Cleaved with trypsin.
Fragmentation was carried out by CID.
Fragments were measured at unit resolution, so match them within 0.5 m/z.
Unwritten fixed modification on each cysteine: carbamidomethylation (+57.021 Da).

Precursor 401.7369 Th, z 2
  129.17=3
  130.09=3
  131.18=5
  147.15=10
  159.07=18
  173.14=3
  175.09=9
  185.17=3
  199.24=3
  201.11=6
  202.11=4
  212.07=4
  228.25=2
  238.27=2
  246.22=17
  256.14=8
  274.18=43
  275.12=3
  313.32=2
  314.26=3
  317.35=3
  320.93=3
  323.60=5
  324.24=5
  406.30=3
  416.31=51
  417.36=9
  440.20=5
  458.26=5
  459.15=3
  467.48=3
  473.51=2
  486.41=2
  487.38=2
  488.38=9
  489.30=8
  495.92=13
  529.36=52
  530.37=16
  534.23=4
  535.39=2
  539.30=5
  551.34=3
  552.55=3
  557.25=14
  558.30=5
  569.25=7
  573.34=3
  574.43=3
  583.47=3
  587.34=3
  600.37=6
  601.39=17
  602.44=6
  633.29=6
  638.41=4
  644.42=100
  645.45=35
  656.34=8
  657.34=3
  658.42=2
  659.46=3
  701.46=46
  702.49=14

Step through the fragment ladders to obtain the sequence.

Precursor m/z 401.7369, charge 2+, neutral mass 801.459 Da.

y ions, from the C-terminus, starting at water plus a proton (19.018):
y1 147.15: +128.13 = K/Q
y2 246.22: +99.07 = V
y4 416.31: +170.09 = maybe A + V, or G + L/I; order not shown
y5 529.36: +113.05 = L/I
y6 644.42: +115.06 = D
y7 701.46: +57.04 = G
From the final y ion to the full peptide (MH+): 101.01 = T

From a start of one proton (1.007), the b ions read from the N-terminal end:
b2 159.07: +158.06 = maybe A + S, or G + T; order not shown
b3 274.18: +115.11 = D
b5 458.26: +184.08 = maybe A + L/I, or P + S; order not shown
b6 557.25: +98.99 = V
b7 656.34: +99.09 = V
Final b -> MH+ less water: 128.12 = K/Q

Across the two ladders, b 458.26 to the complement of y 416.31: 71.10 = A

Matched peptide: TGDIAVVK. Calculated mass: 801.460 Da. The mass differences alone cannot distinguish L from I or K from Q.

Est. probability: 99%
Ions assigned:
m/z 129.17: y1-H2O
m/z 131.18: a2
m/z 147.15: y1
m/z 159.07: b2
m/z 246.22: y2
m/z 256.14: b3-H2O
m/z 274.18: b3
m/z 416.31: y4
m/z 417.36: y4 isotope
m/z 440.20: b5-H2O
m/z 458.26: b5
m/z 529.36: y5
m/z 530.37: y5 isotope
m/z 539.30: b6-H2O
m/z 557.25: b6
m/z 558.30: b6 isotope
m/z 638.41: b7-H2O
m/z 644.42: y6
m/z 645.45: y6 isotope
m/z 656.34: b7
m/z 657.34: b7 isotope
m/z 701.46: y7
m/z 702.49: y7 isotope